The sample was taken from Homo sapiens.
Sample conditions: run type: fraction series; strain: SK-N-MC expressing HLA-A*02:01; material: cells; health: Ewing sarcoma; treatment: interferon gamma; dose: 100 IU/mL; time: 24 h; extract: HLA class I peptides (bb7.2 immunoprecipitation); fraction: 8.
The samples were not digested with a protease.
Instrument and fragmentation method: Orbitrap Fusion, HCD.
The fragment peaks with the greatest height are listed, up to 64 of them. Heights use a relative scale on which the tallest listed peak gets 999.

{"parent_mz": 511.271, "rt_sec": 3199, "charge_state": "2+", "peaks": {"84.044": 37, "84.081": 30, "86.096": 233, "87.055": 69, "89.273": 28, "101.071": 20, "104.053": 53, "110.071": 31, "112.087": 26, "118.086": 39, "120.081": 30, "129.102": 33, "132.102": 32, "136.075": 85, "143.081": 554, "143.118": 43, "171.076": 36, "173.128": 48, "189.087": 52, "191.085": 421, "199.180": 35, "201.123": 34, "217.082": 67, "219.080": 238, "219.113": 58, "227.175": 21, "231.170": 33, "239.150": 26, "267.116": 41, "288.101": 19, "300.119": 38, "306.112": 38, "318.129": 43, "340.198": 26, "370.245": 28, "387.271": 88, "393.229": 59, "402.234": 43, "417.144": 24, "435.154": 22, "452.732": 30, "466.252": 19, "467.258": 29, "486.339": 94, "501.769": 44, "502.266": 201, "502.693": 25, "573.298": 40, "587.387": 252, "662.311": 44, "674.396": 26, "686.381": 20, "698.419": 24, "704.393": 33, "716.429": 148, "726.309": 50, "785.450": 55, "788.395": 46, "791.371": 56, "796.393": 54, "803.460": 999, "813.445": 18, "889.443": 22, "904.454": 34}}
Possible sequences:
* SMSETVRLV | confident, 99%
Modified residues: none | Formula: C42H76N12O15S | Backbone bonds with an ion: 7 of 8 | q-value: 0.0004 | Organism: Homo sapiens | Precursor neutral mass: 1020.527 Da
Fragment matches:
  118.086 y(1)
  231.170 y(2)
  387.271 y(3)
  486.339 y(4)
  587.387 y(5)
  716.429 y(6)
  803.460 y(7)
  402.234 y(7)(2+)
  219.080 b(2)
  306.112 b(3)
  435.154 b(4)
  791.371 b(7)
  904.454 b(8)
  452.732 b(8)(2+)
  370.245 y(3)-NH3
  698.419 y(6)-H2O
  785.450 y(7)-H2O
  393.229 y(7)-H2O(2+)
  288.101 b(3)-H2O
  417.144 b(4)-H2O
  191.085 a(2)
  502.266 precursor-H2O(2+)
  173.128 internal-TV-CO
  189.087 internal-SE-CO
  201.123 internal-TV
  217.082 internal-SE
  300.119 internal-SET-H2O
  318.129 internal-SET
  84.044 immonium E-H2O
  86.096 immonium L/I
  104.053 immonium M
  112.087 immonium R-NH3